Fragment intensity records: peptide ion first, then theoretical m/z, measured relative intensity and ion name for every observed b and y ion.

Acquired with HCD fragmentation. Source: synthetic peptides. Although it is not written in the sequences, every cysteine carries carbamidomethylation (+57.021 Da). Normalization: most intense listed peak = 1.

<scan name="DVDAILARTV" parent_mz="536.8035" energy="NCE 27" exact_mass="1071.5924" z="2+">
<x>118.086 215.103 219.134 280.182 330.130 336.724 375.235 401.167 427.740 446.272 514.251 559.356 627.335 672.440 698.372 743.477 854.473 858.504 955.521</x>
<I>0.01 0.36 0.06 0.01 0.47 0.02 0.11 0.51 0.01 0.43 0.14 1.00 0.02 0.46 0.01 0.24 0.06 0.67 0.02</I>
<ion>"y1" "b2" "y2" "y5^2" "b3" "y6^2" "y3" "b4" "b8^2" "y4" "b5" "y5" "b6" "y6" "b7" "y7" "b8" "y8" "b9"</ion>
</scan>

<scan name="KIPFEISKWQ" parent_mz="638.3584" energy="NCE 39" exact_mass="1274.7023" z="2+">
<x>147.076 242.186 333.156 339.239 461.251 469.243 517.769 548.283 661.367 790.409 815.466 937.478 943.561 1034.531</x>
<I>0.93 0.49 1.00 0.03 0.64 0.05 0.33 0.97 0.44 0.43 0.04 0.31 0.03 0.29</I>
<ion>"y1" "b2" "y2" "b3" "y3" "y7^2" "y8^2" "y4" "y5" "y6" "b7" "y7" "b8" "y8"</ion>
</scan>

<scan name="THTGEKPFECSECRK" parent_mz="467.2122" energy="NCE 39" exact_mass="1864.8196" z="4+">
<x>147.113 239.114 340.162 340.163 397.183 404.843 463.245 526.226 558.234 592.287 606.760 679.319 839.350 968.392 1115.461</x>
<I>0.57 1.00 0.13 0.13 0.09 0.09 0.39 0.10 0.23 0.26 0.25 0.19 0.35 0.26 0.19</I>
<ion>"y1" "b2" "b3" "y5^2" "b4" "y9^3" "y3" "b5" "y8^2" "y4" "y9^2" "y5" "y6" "y7" "y8"</ion>
</scan>

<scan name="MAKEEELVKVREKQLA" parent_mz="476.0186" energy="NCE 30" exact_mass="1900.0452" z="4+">
<x>203.085 203.139 331.198 357.561 359.657 395.256 416.199 422.256 438.270 486.303 524.292 524.298 535.838 566.996 589.265 590.676 592.380 604.673 656.901 718.308 721.422 744.436 785.935 785.944 831.392 843.505 971.600</x>
<I>0.09 0.10 0.02 0.04 0.03 0.11 0.02 0.04 0.04 0.31 0.07 0.07 0.34 0.54 0.05 1.00 0.18 0.10 0.09 0.11 0.11 0.02 0.39 0.39 0.03 0.03 0.03</I>
<ion>"b2" "y2" "y3" "y9^3" "b6^2" "y10^3" "b7^2" "y7^2" "y11^3" "y8^2" "b13^3" "y13^3" "y9^2" "y14^3" "b5" "y15^3" "y10^2" "b15^3" "y11^2" "b6" "y12^2" "y6" "b13^2" "y13^2" "b7" "y7" "y8"</ion>
</scan>

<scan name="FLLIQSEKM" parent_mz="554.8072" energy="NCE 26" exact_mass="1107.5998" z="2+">
<x>150.058 261.160 278.153 368.189 374.244 407.196 424.731 480.282 481.273 487.328 494.228 615.386 622.286 735.371 831.461 848.455 961.539</x>
<I>0.06 0.56 0.05 0.01 0.24 0.02 0.07 0.01 0.02 0.05 0.11 0.03 0.27 0.42 0.05 1.00 0.10</I>
<ion>"y1" "b2" "y2" "y6^2" "b3" "y3" "y7^2" "b8^2" "y8^2" "b4" "y4" "b5" "y5" "y6" "b7" "y7" "y8"</ion>
</scan>

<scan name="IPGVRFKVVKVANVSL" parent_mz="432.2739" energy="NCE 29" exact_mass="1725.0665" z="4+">
<x>132.102 211.144 219.134 399.753 415.261 432.245 449.287 470.298 503.321 523.335 532.331 562.869 612.403 647.922 704.943 754.477 897.567 996.635</x>
<I>1.00 0.08 0.44 0.05 0.10 0.40 0.05 0.05 0.03 0.06 0.13 0.03 0.05 0.06 0.25 0.10 0.03 0.03</I>
<ion>"y1" "b2" "y2" "b7^2" "y8^2" "y4" "b8^2" "b13^3" "b14^3" "b5" "b15^3" "b10^2" "b11^2" "b12^2" "b13^2" "b14^2" "b8" "b9"</ion>
</scan>

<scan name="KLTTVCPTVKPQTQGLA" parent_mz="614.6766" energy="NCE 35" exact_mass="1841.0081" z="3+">
<x>203.139 242.186 260.160 343.234 543.350 570.325 677.382 703.381 800.433 800.922 820.445 842.473 857.464 901.481 1000.550</x>
<I>0.55 0.39 0.15 0.23 1.00 0.29 0.17 0.97 0.15 0.15 0.57 0.13 0.30 0.23 0.51</I>
<ion>"y2" "b2" "y3" "b3" "b5" "y11^2" "b12^2" "b6" "b7" "y15^2" "b15^2" "y8" "y16^2" "b8" "b9"</ion>
</scan>